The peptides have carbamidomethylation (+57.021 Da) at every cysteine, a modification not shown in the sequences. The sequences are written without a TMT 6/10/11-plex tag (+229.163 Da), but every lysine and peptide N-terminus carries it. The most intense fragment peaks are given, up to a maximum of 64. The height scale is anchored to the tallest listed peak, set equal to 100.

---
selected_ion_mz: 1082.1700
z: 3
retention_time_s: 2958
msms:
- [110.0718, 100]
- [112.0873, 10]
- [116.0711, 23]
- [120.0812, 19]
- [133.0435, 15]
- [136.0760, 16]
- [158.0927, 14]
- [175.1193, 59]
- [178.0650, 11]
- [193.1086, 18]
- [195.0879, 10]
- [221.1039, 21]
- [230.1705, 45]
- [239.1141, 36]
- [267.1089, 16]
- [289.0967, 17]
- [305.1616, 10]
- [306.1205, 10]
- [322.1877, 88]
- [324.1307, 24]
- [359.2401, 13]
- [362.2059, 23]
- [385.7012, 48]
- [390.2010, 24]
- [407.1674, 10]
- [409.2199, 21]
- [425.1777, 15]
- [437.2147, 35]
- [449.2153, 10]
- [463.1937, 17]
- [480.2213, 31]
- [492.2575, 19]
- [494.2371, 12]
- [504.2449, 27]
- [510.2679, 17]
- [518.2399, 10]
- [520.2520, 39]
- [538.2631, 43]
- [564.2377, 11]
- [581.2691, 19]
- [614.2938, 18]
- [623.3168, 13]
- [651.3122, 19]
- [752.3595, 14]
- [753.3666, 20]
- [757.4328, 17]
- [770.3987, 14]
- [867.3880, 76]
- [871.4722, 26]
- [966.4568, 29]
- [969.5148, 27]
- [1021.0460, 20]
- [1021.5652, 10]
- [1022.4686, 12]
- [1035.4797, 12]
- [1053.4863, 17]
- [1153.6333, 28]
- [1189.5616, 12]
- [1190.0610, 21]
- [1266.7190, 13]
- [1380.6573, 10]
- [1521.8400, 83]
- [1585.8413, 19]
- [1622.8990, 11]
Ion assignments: {"175.1193": "y1", "322.1877": "y2", "614.2938": "y4", "770.3987": "y5", "385.7012": "y5++", "520.2520": "y8++", "1189.5616": "y20++", "390.2010": "b1", "504.2449": "b2", "651.3122": "b3", "752.3595": "b4", "867.3880": "b5", "966.4568": "b6", "1053.4863": "b7", "158.0927": "y1-NH3", "305.1616": "y2-NH3", "753.3666": "y5-NH3", "1022.4686": "y8-NH3", "1380.6573": "y12-NH3", "1035.4797": "b7-H2O", "362.2059": "a1", "623.3168": "a3", "289.0967": "internal CQ", "449.2153": "internal RYE", "564.2377": "internal DRYE", "112.0873": "imm R-NH3", "120.0812": "imm F", "133.0435": "imm C(cam)", "136.0760": "imm Y", "230.1705": "cleaved tag", "1190.0610": "y20++ isotope"}
Plausible peptides:
- CNFTDVSE[+14.0157]CQYTVTGLSPGDRYEFR | probable
Modified residues: methylation on E8 | Elemental formula: C137[13C]4H211N36[15N]O47S2 | Calculated monoisotopic mass: 3243.4804 Da | Explained intensity: 49% | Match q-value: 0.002 | Protein: Titin (Ttn, A2ASS6) | Protein's organism: Mus musculus | Neutral mass: 3243.488 Da

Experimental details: Source species: Mus musculus. Recorded for this sample: strain: C57BL/6 background; material: tibialis anterior muscle; health: mixed: healthy and Duchenne muscular dystrophy models; time: 80 weeks of age; multiplexed genotypes: wild type, mdx, mdx52 (3 mice each); fraction: IEF fraction 45. Digestion enzyme: trypsin. Tandem mass spectra were obtained on Q Exactive by means of HCD fragmentation.